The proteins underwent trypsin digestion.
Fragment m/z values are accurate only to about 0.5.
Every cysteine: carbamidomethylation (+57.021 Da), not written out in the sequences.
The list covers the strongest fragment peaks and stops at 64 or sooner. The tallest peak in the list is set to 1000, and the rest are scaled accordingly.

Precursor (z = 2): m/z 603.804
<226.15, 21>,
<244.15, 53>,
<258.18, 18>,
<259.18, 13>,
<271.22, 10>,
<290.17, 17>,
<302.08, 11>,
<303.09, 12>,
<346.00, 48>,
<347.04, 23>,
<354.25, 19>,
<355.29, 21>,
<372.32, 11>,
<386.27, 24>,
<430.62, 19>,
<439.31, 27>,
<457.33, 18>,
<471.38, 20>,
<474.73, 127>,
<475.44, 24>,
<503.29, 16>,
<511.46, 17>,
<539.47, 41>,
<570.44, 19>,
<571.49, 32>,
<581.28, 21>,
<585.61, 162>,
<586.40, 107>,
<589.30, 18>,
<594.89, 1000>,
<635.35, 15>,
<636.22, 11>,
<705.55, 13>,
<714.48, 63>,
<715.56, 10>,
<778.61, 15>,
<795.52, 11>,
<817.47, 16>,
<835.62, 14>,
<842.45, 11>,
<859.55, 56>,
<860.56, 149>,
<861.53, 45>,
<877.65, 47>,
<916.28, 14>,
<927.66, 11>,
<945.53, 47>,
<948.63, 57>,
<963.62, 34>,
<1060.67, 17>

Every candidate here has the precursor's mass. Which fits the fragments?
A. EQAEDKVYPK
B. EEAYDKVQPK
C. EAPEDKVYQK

EEAYDKVQPK, labeled B.

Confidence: very high, 99%
Ion assignments: 244.15: y2, 714.48: y6, 877.65: y7, 439.31: y7++, 948.63: y8, 474.73: y8++, 539.47: y9++, 963.62: b8, 226.15: y2-H2O, 355.29: y3-NH3, 859.55: y7-H2O, 860.56: y7-NH3, 945.53: b8-H2O, 594.89: precursor-H2O++, 715.56: y6 isotope, 861.53: y7-NH3 isotope